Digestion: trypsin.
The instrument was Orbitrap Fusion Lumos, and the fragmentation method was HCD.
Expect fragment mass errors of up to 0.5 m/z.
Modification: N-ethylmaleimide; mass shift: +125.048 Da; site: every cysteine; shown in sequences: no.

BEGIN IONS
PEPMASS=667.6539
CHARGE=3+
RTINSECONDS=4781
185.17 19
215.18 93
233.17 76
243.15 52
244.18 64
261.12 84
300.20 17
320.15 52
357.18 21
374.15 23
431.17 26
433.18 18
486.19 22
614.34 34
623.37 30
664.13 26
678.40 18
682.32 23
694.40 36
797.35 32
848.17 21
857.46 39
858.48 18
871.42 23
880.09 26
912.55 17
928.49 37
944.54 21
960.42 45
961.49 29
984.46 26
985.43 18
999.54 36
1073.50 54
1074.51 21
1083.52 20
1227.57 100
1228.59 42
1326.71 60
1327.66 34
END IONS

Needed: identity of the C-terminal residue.
Lysine (K)

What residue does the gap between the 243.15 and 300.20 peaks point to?
Observed 57.05, residue mass 57.02, matched to glycine (G).

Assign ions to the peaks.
{"215.18": "a2", "243.15": "b2", "244.18": "y2", "300.20": "b3", "357.18": "y3", "486.19": "y4", "614.34": "y10^2+", "623.37": "y5", "664.13": "y11^2+", "694.40": "y6", "857.46": "y7", "858.48": "y7 isotope", "880.09": "y15^2+", "928.49": "y8", "944.54": "y16^2+", "984.46": "b8-H2O", "985.43": "b8-H2O isotope", "999.54": "y9", "1073.50": "b9", "1074.51": "b9 isotope", "1227.57": "y10", "1228.59": "y10 isotope", "1326.71": "y11", "1327.66": "y11 isotope"}

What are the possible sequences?
IEGDM[+15.9949]IVCAAYAHELPK, 99%